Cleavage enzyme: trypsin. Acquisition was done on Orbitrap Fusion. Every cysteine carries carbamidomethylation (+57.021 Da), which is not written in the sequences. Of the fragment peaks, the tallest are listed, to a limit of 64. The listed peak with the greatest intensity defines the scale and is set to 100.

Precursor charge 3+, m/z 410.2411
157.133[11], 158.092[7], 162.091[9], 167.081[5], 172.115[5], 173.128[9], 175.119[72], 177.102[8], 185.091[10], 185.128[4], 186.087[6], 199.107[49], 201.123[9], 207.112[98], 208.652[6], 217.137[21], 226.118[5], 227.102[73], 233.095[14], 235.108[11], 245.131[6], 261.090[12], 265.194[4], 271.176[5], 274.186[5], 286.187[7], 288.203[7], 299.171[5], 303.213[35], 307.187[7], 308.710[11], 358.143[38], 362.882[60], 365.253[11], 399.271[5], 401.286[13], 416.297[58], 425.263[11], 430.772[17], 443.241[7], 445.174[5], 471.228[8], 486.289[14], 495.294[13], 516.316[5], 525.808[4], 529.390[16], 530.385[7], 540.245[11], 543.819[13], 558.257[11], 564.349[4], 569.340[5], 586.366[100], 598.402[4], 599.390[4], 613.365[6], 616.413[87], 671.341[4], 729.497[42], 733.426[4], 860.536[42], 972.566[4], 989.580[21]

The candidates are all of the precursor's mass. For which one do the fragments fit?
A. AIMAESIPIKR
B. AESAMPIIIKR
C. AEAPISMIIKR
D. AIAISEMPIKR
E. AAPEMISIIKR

E, namely AAPEMISIIKR. Per candidate, the matched b and y ions number 5 for A, 6 for B, 8 for C, 5 for D and 14 for E.

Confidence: confident, 99%
Fragment annotation:
- y5, 616.413
- internal-PE, 227.102
- y1, 175.119
- y9(3+), 362.882
- y3, 416.297
- internal-PE-CO, 199.107
- y6, 729.497
- y7, 860.536
- internal-PEM, 358.143
- y2, 303.213
- internal-MI-CO, 217.137
- y8, 989.580
- y7(2+), 430.772
- internal-EM-CO, 233.095
- y8-H2O(2+), 486.289
- y9(2+), 543.819
- y8(2+), 495.294
- internal-EM, 261.090
- y6(2+), 365.253
- y5(2+), 308.710
- internal-PEMIS, 558.257
- internal-IS, 201.123
- internal-IS-CO, 173.128
- internal-PEMI, 471.228
- y1-NH3, 158.092
- y2-NH3, 286.187
- y3(2+), 208.652
- internal-MI, 245.131
- y3-NH3, 399.271
- internal-PEMISI, 671.341
- y5-NH3, 599.390
- y4(2+), 265.194
- y5-H2O, 598.402